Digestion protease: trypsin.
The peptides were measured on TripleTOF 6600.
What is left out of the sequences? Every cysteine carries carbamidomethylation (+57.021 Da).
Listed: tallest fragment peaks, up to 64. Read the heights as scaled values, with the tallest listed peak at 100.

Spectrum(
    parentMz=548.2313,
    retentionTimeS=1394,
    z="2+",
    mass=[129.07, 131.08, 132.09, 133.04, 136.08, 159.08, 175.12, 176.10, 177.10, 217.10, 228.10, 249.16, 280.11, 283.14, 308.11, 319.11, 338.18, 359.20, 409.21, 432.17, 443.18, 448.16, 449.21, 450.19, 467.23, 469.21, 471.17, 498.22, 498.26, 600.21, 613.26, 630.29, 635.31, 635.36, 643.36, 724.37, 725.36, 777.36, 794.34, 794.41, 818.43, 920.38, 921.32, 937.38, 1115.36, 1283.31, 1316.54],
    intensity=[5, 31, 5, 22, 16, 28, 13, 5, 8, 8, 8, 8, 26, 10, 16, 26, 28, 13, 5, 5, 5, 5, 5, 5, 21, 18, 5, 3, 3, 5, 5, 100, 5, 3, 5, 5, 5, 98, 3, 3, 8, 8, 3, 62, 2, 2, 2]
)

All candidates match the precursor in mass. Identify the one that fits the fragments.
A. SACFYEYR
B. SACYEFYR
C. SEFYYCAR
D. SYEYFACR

Pick A, SACFYEYR. Count the b and y ions that match: 8 for A, 6 for B, 1 for C and 1 for D.

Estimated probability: 99%
Fragment assignments: 131.08: a2, 133.04: C(cam) immonium, 136.08: Y immonium, 159.08: b2, 175.12: y1, 280.11: internal-CF-28, 308.11: internal-CF, 319.11: b3, 338.18: y2, 448.16: b4-18, 449.21: y3-18, 450.19: y3-17, 467.23: y3, 600.21: internal-CFYE, 613.26: y4-17, 630.29: y4, 777.36: y5, 937.38: y6